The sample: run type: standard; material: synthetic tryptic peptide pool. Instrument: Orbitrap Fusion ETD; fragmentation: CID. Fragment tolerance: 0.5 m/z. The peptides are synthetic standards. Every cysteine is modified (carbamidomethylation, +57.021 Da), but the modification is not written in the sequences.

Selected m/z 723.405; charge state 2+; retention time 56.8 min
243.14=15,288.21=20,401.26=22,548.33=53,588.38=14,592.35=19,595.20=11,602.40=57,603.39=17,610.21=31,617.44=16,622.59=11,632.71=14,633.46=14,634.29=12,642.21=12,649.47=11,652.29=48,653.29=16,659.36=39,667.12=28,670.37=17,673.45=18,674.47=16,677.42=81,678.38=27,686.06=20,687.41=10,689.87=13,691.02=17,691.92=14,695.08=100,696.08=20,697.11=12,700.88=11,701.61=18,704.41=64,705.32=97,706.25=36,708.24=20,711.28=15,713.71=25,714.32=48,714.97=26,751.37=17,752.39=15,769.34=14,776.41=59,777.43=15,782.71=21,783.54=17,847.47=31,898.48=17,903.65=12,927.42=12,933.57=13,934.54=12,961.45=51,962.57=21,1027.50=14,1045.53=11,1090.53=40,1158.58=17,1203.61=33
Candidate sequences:
1. EIIENAVEFILR (0.99)
Modifications: none
Molecular formula: C66H108N16O20
Intensity explained: 47%
Backbone bonds with an ion: 9 of 11
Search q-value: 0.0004
Observed mass: 1444.795 Da
Peaks accounted for:
243.14=15 <b2>,288.21=20 <y2>,401.26=22 <y3>,548.33=53 <y4>,588.38=14 <?>,592.35=19 <?>,595.20=11 <?>,602.40=57 <y10^2+>,603.39=17 <?>,610.21=31 <?>,617.44=16 <?>,622.59=11 <?>,632.71=14 <?>,633.46=14 <?>,634.29=12 <?>,642.21=12 <?>,649.47=11 <?>,652.29=48 <b6-18>,653.29=16 <?>,659.36=39 <y11^2+ or y5-18>,667.12=28 <?>,670.37=17 <b6>,673.45=18 <?>,674.47=16 <?>,677.42=81 <y5>,678.38=27 <y5 iso1>,686.06=20 <?>,687.41=10 <?>,689.87=13 <?>,691.02=17 <?>,691.92=14 <?>,695.08=100 <?>,696.08=20 <?>,697.11=12 <?>,700.88=11 <?>,701.61=18 <?>,704.41=64 <?>,705.32=97 <?>,706.25=36 <?>,708.24=20 <?>,711.28=15 <?>,713.71=25 <?>,714.32=48 <precursor-18^2+>,714.97=26 <?>,751.37=17 <b7-18>,752.39=15 <?>,769.34=14 <b7>,776.41=59 <y6>,777.43=15 <y6 iso1>,782.71=21 <?>,783.54=17 <?>,847.47=31 <y7>,898.48=17 <b8>,903.65=12 <?>,927.42=12 <?>,933.57=13 <?>,934.54=12 <?>,961.45=51 <y8>,962.57=21 <y8 iso1>,1027.50=14 <b9-18>,1045.53=11 <b9>,1090.53=40 <y9>,1158.58=17 <b10>,1203.61=33 <y10>